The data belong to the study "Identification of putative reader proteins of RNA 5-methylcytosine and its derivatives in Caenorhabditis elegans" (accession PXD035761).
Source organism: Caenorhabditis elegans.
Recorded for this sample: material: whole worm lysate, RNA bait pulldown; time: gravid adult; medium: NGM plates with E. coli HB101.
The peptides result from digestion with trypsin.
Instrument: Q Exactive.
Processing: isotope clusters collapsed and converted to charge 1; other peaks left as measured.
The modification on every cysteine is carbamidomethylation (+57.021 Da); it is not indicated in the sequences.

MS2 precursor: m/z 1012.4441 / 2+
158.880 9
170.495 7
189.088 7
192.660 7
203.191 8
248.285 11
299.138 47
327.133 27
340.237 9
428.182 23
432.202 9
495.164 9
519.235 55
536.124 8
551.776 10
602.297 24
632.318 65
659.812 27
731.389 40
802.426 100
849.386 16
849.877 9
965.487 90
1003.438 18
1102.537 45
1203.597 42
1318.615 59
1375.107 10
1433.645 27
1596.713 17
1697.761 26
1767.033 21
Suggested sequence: YYTYDN[Deamidated]THYAVISCPR
Confidence: firm
Could also be: none in contention
Share of listed intensity explained: 87% | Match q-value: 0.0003 | Protein: Candidate secreted effector protein (y62h9a.3, Q9XWT5) | Taxon: Caenorhabditis elegans | Order not fixed by the main ion series: C14-R16
Peak labels: 802.426 is y7, 965.487 is y8, 632.318 is y5, 1318.615 is y11, 519.235 is y4, 299.138 is a2, 1102.537 is y9, 1203.597 is y10, 731.389 is y6, 659.812 is y11 2+, 327.133 is b2, 1433.645 is y12, 1697.761 is y14, 602.297 is y10 2+, 428.182 is b3, 1003.438 is precursor-H2O 2+, 1596.713 is y13, 849.386 is y14 2+, 551.776 is y9 2+, 432.202 is y3